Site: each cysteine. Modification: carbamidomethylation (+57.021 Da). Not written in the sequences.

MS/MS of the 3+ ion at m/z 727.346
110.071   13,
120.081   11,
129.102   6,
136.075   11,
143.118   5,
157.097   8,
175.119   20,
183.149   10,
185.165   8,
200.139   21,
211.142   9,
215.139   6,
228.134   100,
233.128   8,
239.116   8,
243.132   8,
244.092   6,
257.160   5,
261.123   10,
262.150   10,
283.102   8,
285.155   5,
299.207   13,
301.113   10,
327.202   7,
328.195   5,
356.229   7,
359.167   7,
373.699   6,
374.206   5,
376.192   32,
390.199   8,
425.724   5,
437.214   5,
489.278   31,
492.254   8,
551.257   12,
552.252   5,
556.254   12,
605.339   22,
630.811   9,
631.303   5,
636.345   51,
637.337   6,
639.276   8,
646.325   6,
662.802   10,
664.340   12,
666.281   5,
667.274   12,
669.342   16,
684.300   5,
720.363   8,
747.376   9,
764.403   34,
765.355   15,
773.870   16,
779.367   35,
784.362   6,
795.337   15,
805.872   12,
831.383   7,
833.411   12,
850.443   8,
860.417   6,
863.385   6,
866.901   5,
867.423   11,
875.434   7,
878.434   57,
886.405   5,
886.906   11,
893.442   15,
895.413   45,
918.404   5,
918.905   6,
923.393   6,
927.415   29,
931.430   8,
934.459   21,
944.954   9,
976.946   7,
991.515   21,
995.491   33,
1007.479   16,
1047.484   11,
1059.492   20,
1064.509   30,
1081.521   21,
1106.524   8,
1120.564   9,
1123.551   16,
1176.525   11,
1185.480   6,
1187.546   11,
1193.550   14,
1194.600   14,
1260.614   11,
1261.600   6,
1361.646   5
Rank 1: GGIVGADGQTHQGAFDLSFM[Oxidation]R, secure
Matched intensity: 40%
Backbone bonds with an ion: 12 of 20
Neutral mass: 2179.016 Da
Order taken from the database: G1-I3, G5-A6, G8-T10, G13-A14, S18-M20
Fragment annotation: 175.119 is y(1), 556.254 is y(4), 669.342 is y(5), 784.362 is y(6), 931.430 is y(7), 1059.492 is y(9), 1187.546 is y(10), 662.802 is y(11) 2+, 805.872 is y(14) 2+, 863.385 is y(15) 2+, 927.415 is y(17) 2+, 976.946 is y(18) 2+, 228.134 is b(3), 327.202 is b(4), 492.254 is y(4)-CH4SO, 605.339 is y(5)-CH4SO, 720.363 is y(6)-CH4SO, 995.491 is y(9)-CH4SO, 1123.551 is y(10)-CH4SO, 1260.614 is y(11)-CH4SO, 630.811 is y(11)-CH4SO 2+, 773.870 is y(14)-CH4SO 2+, 831.383 is y(15)-CH4SO 2+, 895.413 is y(17)-CH4SO 2+, 918.404 is y(17)-H2O 2+, 918.905 is y(17)-NH3 2+, 944.954 is y(18)-CH4SO 2+, 200.139 is a(3), 299.207 is a(4), 244.092 is int(GAD), 301.113 is int(DGQ), 110.071 is imm(H), 120.081 is imm(F)

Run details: Enzyme: trypsin. Instrument: Q Exactive, HCD.